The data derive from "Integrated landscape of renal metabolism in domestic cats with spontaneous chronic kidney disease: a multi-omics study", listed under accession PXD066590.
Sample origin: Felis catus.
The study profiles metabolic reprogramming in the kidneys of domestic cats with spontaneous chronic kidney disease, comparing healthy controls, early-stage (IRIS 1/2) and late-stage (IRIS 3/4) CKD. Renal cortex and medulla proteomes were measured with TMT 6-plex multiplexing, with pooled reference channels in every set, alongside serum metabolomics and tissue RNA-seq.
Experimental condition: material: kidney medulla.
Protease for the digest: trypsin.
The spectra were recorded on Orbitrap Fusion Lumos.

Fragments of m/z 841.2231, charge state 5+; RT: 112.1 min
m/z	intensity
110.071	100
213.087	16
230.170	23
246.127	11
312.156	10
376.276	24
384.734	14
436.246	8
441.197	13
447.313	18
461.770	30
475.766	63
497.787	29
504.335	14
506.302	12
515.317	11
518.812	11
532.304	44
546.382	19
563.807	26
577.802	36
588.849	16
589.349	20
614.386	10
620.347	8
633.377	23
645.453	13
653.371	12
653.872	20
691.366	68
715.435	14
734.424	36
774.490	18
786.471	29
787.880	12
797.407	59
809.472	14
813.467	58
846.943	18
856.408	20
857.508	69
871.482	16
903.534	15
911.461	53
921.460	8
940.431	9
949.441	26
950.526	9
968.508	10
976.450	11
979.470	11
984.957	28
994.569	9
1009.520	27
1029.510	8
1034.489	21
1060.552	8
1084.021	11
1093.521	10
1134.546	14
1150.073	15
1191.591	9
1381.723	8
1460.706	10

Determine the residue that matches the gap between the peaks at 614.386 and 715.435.
gap=101.049; residue=threonine (T); residue mass=101.048

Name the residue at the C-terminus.
The residue is lysine (K).

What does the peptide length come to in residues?
The peptide has 33 residues.

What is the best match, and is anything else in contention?
[+229.1629]-WVVTAAHC[+57.0215]INPDVEITVVAGEHNTEETEHTEQK[+229.1629]
Estimated confidence: 99%
Other contenders: none found

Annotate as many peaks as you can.
110.07: Imm-H | 213.09: internal-PD | 230.17: cleaved tag | 312.16: internal-PDV | 376.28: y1 | 436.25: y5(2+) | 441.20: internal-PDVE | 497.79: b7(2+) | 504.34: y2 | 515.32: b2 | 577.80: b8(2+) | 614.39: b3 | 633.38: y3 | 691.37: b10(2+) | 715.44: b4 | 734.42: y4 | 786.47: b5 | 787.88: y11(2+) | 797.41: b12(2+) | 846.94: b13(2+) | 856.41: y12(2+) | 857.51: b6 | 871.48: y5 | 911.46: b14(2+) | 940.43: y14-18(2+) | 949.44: y14(2+) | 976.45: y15-17(2+) | 984.96: y15(2+) | 994.57: b7 | 1009.52: b16-18(2+) | 1034.49: y16(2+) | 1084.02: y17(2+) | 1134.55: y18(2+) | 1381.72: b10 | 1460.71: y10